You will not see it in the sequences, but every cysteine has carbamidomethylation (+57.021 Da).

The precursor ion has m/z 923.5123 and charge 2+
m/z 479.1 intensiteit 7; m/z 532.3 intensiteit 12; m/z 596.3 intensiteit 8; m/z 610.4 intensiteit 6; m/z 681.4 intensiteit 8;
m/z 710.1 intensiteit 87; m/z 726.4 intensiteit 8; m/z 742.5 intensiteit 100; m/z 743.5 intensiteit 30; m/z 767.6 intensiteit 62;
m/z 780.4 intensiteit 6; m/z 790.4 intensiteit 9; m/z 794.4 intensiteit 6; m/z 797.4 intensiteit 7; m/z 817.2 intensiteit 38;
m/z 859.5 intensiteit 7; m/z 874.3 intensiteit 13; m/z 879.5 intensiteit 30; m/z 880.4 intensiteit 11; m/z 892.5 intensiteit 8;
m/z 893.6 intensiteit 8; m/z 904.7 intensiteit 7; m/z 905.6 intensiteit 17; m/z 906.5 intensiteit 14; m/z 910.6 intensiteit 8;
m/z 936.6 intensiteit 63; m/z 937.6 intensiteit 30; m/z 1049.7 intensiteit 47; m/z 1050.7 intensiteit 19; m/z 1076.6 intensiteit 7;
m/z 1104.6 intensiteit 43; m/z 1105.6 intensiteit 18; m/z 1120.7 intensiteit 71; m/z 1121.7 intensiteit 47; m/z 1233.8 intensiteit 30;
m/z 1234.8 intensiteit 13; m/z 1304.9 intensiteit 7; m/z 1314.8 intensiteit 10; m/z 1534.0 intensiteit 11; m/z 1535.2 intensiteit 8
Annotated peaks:
y6: 532.3
y8: 742.5
y9: 879.5
y10: 936.6
y11: 1049.7
y12: 1120.7
y13: 1233.8
y14: 1304.9
y15++: 681.4
y16++: 710.1
y17: 1534.0
y17++: 767.6
y18++: 817.2
y19++: 874.3
b8: 726.4
b9: 797.4
b10: 910.6
b12: 1104.6
b14: 1314.8
b7-NH3: 596.3
b9-NH3: 780.4
b10-H2O: 892.5
a12: 1076.6
y8 iso1: 743.5
y9 iso1: 880.4
y10 iso1: 937.6
y11 iso1: 1050.7
b12 iso1: 1105.6
y12 iso1: 1121.7
y13 iso1: 1234.8
Possible identities:
1) VNVN(+0.98)GGAIALGHPLGATGVK, 98%
Modifications: deamidation on N4 | Formula: C81H136N24O25 | Calculated monoisotopic mass: 1845.0108 Da | Precursor mass error: -0.4 ppm | Matched intensity: 90% | Cleavages seen: 13 of 19 | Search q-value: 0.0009 | Taxon: Thermaerobacillus caldiproteolyticus | Residues whose order the peaks leave open: P13-L14, G15-K20

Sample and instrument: Taxonomy: Thermaerobacillus caldiproteolyticus. Sample details: strain: 1A02591; material: culture supernatant (secretome); medium: casein medium (0.3% casein, 0.2% yeast extract, artificial seawater, pH 7.5); time: 12 h growth at 55°C; extract: TCA/acetone precipitated proteins, trypsin digest; genome: JAEILW000000000. The sample was digested using trypsin. Measured on LTQ Orbitrap Elite (CID). Fragment masses are of low resolution, good to about 0.5 m/z.